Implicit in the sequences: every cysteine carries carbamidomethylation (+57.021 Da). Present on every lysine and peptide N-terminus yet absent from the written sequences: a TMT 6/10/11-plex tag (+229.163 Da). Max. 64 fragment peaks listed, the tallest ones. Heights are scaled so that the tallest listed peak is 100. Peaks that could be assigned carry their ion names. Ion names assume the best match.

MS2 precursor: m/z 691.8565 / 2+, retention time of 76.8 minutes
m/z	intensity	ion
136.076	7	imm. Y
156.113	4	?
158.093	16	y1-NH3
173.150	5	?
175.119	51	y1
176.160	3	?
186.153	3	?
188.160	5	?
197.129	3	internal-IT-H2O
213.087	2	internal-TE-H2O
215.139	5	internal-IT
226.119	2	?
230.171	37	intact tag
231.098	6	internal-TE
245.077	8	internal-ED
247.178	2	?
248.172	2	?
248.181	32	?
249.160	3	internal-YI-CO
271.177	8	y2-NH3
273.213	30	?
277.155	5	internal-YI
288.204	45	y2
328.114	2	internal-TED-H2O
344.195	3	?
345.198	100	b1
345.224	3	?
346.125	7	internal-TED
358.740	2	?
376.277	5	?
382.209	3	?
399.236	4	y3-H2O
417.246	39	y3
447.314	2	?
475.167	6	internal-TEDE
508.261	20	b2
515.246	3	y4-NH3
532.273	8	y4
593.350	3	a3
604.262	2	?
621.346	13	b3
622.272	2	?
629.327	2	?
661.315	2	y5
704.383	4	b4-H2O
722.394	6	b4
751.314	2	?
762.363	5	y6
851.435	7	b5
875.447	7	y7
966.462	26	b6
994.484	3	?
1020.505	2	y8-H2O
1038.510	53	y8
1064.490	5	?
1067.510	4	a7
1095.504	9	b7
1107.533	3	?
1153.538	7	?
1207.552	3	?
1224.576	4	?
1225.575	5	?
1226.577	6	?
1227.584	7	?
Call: N(+0.98)YITEDELR (confidence 99%)
Precursor mass error: +4.1 ppm
Backbone bonds with an ion: 8 of 8
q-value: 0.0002
Protein match: Alpha-actinin-1 (Actn1, Q7TPR4)
Protein's organism: Mus musculus
Stretches of unproven order: none

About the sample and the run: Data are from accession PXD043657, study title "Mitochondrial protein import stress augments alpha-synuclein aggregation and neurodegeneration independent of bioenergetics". The biological source of the sample is Mus musculus. Recorded for this sample: material: spinal cord, Triton X-100 insoluble fraction; extract: 0.5% Triton X-100 insoluble fraction. The digestion used trypsin. Which instrument? Orbitrap Fusion Lumos.